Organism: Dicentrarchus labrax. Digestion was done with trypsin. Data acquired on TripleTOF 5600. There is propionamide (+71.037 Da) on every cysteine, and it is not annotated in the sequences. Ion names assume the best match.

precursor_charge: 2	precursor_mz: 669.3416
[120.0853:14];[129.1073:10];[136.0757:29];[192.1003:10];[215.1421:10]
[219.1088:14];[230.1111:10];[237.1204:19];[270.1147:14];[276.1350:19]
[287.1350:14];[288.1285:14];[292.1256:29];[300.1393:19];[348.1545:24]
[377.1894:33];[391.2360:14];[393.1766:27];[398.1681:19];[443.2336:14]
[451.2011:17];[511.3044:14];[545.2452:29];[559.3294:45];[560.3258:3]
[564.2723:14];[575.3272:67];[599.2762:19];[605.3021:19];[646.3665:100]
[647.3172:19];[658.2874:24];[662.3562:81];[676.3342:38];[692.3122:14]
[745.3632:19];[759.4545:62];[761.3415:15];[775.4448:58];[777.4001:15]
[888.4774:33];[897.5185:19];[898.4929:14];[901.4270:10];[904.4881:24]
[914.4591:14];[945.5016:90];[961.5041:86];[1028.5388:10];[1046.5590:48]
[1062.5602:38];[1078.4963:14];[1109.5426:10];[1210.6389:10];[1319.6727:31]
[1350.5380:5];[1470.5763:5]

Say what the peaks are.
{"b3": 276.1350, "b4": 377.1894, "b6-H2O": 545.2452, "y5": 575.3272, "y6": 662.3562, "b7": 676.3342, "b8-H2O": 745.3632, "y7": 775.4448, "y8": 904.4881, "y9": 961.5041, "y10": 1062.5602, "b11": 1078.4963}

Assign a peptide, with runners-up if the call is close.
GAFTGEISPAM[Oxidation]IK
Confidence: 90%
Not ruled out: none

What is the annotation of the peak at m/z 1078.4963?
m/z: 1078.4963 | Ion: b11 | Description: the first 11 residues (GAFTGEISPAM), charge 1+

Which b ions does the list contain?
b3, b4, b7 and b11.

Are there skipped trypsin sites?
No missed sites.

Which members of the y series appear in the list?
y5, y6, y7, y8, y9 and y10.